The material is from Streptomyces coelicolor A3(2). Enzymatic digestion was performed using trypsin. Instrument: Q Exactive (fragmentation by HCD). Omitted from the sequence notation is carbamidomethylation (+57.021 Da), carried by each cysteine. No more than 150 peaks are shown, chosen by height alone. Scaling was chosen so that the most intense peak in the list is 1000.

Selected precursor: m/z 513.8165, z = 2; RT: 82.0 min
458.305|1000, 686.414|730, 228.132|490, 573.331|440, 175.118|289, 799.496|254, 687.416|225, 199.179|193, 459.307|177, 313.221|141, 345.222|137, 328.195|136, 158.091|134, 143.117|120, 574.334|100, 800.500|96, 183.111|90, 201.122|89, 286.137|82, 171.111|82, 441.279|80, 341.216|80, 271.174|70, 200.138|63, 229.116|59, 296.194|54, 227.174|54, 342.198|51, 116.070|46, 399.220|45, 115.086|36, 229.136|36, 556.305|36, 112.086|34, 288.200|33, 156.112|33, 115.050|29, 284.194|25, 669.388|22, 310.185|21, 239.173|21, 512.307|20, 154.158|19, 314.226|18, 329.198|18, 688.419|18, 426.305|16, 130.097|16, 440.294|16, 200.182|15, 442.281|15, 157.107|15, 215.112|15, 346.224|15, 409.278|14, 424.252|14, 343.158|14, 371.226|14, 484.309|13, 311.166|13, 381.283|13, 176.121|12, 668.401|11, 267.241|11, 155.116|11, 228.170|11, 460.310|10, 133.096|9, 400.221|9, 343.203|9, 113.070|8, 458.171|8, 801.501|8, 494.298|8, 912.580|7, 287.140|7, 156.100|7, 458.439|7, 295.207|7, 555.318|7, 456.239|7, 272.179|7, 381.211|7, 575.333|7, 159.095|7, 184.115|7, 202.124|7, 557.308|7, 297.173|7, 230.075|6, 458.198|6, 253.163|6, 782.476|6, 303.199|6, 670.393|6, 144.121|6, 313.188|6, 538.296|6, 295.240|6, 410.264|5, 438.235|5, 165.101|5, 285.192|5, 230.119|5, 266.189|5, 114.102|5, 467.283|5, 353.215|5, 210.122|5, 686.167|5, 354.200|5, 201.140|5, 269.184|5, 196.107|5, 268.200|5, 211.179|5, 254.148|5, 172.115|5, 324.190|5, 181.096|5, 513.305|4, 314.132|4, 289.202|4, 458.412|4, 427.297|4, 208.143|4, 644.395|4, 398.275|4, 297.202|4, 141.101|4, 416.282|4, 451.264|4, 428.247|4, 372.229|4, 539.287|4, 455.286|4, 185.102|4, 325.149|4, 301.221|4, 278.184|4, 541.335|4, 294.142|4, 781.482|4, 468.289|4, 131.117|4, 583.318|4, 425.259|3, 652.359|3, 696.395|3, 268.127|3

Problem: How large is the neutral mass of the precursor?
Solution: It comes to 1025.618 Da, via (m/z − 1.00728) × 2.

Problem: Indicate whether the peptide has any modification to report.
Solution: No, none.

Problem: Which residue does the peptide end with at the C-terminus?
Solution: R (arginine).

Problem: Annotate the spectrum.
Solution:
175.118 → y1
288.200 → y2
345.222 → y3
458.305 → y4
573.331 → y5
686.414 → y6
799.496 → y7
912.580 → y8
115.050 → b2
228.132 → b3
341.216 → b4
157.107 → y1-H2O
158.091 → y1-NH3
271.174 → y2-NH3
328.195 → y3-NH3
440.294 → y4-H2O
441.279 → y4-NH3
555.318 → y5-H2O
556.305 → y5-NH3
668.401 → y6-H2O
669.388 → y6-NH3
781.482 → y7-H2O
782.476 → y7-NH3
210.122 → b3-H2O
200.138 → a3
313.221 → a4
143.117 → int(GL-CO)
171.111 → int(GL)
199.179 → int(LI-CO)
201.122 → int(LD-CO)
227.174 → int(LI)
229.116 → int(LD)
284.194 → int(GLI)
286.137 → int(DIG)
342.198 → int(ILD)
399.220 → int(LDIG)
455.286 → int(LILD)
112.086 → imm. R-NH3
144.121 → int(GL-CO) M+1
159.095 → y1-NH3 M+1
172.115 → int(GL) M+1
176.121 → y1 M+1
200.182 → int(LI-CO) M+1
201.140 → a3 M+1
202.124 → int(LD-CO) M+1
229.136 → b3 M+1
230.119 → int(LD) M+1
272.179 → y2-NH3 M+1
287.140 → int(DIG) M+1
289.202 → y2 M+1
314.226 → a4 M+1
329.198 → y3-NH3 M+1
343.203 → int(ILD) M+1
346.224 → y3 M+1
400.221 → int(LDIG) M+1
442.281 → y4-NH3 M+1
459.307 → y4 M+1
460.310 → y4 M+2
557.308 → y5-NH3 M+1
574.334 → y5 M+1
575.333 → y5 M+2
670.393 → y6-NH3 M+1
687.416 → y6 M+1
688.419 → y6 M+2
800.500 → y7 M+1
801.501 → y7 M+2

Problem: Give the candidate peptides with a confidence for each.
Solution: GGLILDIGLR
Conf.: firm

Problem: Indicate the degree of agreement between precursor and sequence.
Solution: Error -4.8 ppm vs. calculated m/z 513.8189.

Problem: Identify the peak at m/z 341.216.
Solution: The peak at m/z 341.216 belongs to b4, i.e. the first 4 residues (GGLI), charge 1+.

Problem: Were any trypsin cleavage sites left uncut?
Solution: The peptide contains none.

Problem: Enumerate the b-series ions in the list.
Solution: b2, b3 and b4.